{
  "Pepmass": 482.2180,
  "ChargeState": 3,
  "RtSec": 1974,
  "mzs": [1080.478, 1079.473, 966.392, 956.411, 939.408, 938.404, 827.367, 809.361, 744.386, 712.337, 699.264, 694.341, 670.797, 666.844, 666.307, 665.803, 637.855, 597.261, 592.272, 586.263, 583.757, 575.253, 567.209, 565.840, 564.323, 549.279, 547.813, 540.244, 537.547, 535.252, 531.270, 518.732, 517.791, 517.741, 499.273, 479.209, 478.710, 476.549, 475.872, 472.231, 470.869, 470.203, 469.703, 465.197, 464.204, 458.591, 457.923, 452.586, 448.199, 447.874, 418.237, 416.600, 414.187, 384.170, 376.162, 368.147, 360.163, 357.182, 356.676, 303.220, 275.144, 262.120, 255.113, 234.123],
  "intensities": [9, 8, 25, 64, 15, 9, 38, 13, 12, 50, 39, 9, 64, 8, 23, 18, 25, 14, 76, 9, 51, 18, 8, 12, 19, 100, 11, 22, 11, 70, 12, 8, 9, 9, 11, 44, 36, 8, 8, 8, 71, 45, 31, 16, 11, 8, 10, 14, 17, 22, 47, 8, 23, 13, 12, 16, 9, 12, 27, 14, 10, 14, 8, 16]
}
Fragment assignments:
y(3) +DRK: 418.237
y(4) +M: 549.279
y(4)²⁺: 275.144
y(5) +Y: 712.337
y(5)²⁺: 356.676
y(6) +D: 827.367
y(6)²⁺: 414.187
y(7) +E: 956.411
y(7)²⁺: 478.710
y(8)²⁺ +I: 535.252
y(9)²⁺ +N: 592.272
y(10)²⁺ +F: 665.803
b(2) +NF: 262.120
b(3) +N: 376.162
y(4)-H2O: 531.270
y(5)-H2O: 694.341
y(6)-H2O: 809.361
y(7)-H2O: 938.404
y(7)-H2O²⁺: 469.703
y(7)-NH3²⁺: 470.203
y(9)-NH3²⁺: 583.757
a(2): 234.123
prec-NH3³⁺: 476.549
y(10)²⁺ iso1: 666.307
Best match: NFNIEDYMDRK 90%
Modified residues: none
Molecular formula: C62H93N17O21S
Calculated monoisotopic mass: 1443.6453 Da
Error: -9.1 ppm
Share of listed intensity explained: 54%
Bond coverage: 8 of 10
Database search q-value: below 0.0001
Order taken from the database: D9-K11

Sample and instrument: The sample comes from Flavobacterium sp. F52. Sample conditions: material: whole cells; medium: minimal A medium with glucose. Protease: trypsin. Mass spectrometer: Orbitrap Fusion.